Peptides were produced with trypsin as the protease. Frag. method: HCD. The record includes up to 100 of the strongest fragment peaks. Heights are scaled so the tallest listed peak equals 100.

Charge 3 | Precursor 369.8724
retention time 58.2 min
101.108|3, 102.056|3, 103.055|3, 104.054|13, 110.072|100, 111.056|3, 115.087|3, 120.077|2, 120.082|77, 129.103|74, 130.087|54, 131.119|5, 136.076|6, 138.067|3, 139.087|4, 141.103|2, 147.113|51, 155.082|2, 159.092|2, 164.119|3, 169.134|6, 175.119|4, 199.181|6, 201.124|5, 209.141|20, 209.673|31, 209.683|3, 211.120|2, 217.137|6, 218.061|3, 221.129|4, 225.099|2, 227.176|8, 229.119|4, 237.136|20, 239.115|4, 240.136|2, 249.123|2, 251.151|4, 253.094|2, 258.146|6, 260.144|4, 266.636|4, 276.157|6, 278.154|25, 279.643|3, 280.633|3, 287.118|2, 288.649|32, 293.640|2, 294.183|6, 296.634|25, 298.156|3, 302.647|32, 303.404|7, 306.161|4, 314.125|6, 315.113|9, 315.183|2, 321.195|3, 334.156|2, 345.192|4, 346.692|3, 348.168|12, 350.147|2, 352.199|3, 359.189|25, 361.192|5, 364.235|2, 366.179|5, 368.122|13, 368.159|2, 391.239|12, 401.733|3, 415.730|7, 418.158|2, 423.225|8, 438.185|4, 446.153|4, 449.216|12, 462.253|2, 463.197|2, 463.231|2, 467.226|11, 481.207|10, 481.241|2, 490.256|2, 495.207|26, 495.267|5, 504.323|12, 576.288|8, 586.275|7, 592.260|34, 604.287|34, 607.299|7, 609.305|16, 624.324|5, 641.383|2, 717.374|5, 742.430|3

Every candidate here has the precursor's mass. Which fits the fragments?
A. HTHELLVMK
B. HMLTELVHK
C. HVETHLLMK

C. The counts of b and y ions that match are 5 for A, 2 for B and 15 for C.

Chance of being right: 99%
Interpreted peaks: 110.072 = Imm-H, 129.103 = y1-H2O, 130.087 = y1-NH3, 147.113 = y1, 604.287 = b5, 302.647 = b5(2+), 278.154 = y2, 359.189 = b6(2+), 209.141 = a2, 237.136 = b2, 104.054 = Imm-M, 391.239 = y3, 348.168 = b3-H2O, 504.323 = y4, 449.216 = b4-H2O, 467.226 = b4, 576.288 = a5, 227.176 = internal-LL, 586.275 = b5-H2O, 415.730 = b7(2+), 199.181 = internal-LL-CO, 717.374 = b6, 366.179 = b3, 201.124 = internal-VE-CO, 260.144 = y2-H2O, 251.151 = internal-HL, 239.115 = internal-TH, 229.119 = internal-VE, 742.430 = y6, 352.199 = internal-THL, 102.056 = Imm-E, 321.195 = y5(2+), 101.108 = Imm-K, 350.147 = internal-ETH-H2O, 641.383 = y5, 368.159 = internal-ETH, 293.640 = b5-H2O(2+), 211.120 = internal-TH-CO, 481.241 = internal-ETHL, 364.235 = internal-HLL